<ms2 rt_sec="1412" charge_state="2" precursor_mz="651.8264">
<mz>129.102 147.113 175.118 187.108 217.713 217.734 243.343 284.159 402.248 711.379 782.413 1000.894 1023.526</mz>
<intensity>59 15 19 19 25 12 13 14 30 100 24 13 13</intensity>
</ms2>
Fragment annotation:
m/z 175.118: y1
m/z 402.248: y3
m/z 711.379: y6
m/z 782.413: y7
m/z 1023.526: y10-CH4SO
Sequences that fit: {"KSSM(ox)AAPPDNLR": "90%"}
PTMs: oxidation on M4; Molecular formula: C53H91N17O19S; Calculated mass: 1301.6398 Da; Mass error: -1.2 ppm; Intensity explained: 52%; Backbone bonds with an ion: 4 of 11; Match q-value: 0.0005; Residues the ladder does not order: K1-A5, P7-D9, N10-L11

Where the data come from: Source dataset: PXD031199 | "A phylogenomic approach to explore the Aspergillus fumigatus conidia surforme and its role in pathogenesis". Trypsin shaving of the conidial surface of four Aspergillus species (A. fumigatus, A. fischeri, A. oerlinghausenensis, A. lentulus) in resting and swollen (4 h germinated) conidia. The aim is to find surface proteins unique to A. fumigatus. Three biological replicates per species. Conditions of this sample: material: conidial surface peptides (trypsin shaving); medium: potato dextrose agar. enzyme=trypsin. Instrument used: Q Exactive HF.